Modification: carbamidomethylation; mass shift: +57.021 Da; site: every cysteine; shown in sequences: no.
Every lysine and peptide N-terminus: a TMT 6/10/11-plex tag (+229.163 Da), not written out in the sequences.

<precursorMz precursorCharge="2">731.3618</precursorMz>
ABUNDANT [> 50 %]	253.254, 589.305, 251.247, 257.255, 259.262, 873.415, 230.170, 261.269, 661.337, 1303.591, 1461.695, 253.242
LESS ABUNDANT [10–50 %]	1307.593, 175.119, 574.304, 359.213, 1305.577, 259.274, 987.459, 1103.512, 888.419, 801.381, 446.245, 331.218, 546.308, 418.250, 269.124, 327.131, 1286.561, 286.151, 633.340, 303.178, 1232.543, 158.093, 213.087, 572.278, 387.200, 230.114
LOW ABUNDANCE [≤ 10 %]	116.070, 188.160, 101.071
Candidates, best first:
1. ESQSPDNATQR	99%
Modifications: only the fixed ones; Formula: C55[13C]4H97N18[15N]O24; Precursor mass error: +2.2 ppm; Explained intensity: 50%; Bonds covered: 8 of 10; Protein match: Transportin-1 (MGAL_10B025294, A0A8B6FZN2); Location: 19-29; Taxon: Mytilus galloprovincialis; Order not shown by the fragments: P5-D6, A8-T9
Annotated peaks: 101.07 immonium Q, 158.09 y1-NH3, 175.12 y1, 213.09 int. PD, 230.11 int. TQ, 230.17 intact tag, 286.15 y2-NH3, 303.18 y2, 327.13 int. PDN, 331.22 a1, 359.21 b1, 387.20 y3-NH3, 418.25 a2, 446.25 b2, 546.31 a3, 572.28 y5-NH3, 574.30 b3, 589.31 y5, 633.34 a4, 661.34 b4, 801.38 y7, 873.42 b6, 888.42 y8, 987.46 b7, 1103.51 y10

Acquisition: Source organism: Mytilus galloprovincialis. Conditions of this sample: material: oocytes; multiplexed conditions: seawater control, DMSO 1.5 M, ethylene glycol 1.5 M, each cryoprotectant with flash freezing or monitored slow freezing; fraction: 1. Proteins were cut into peptides with trypsin. MS/MS acquired on LTQ Orbitrap Elite.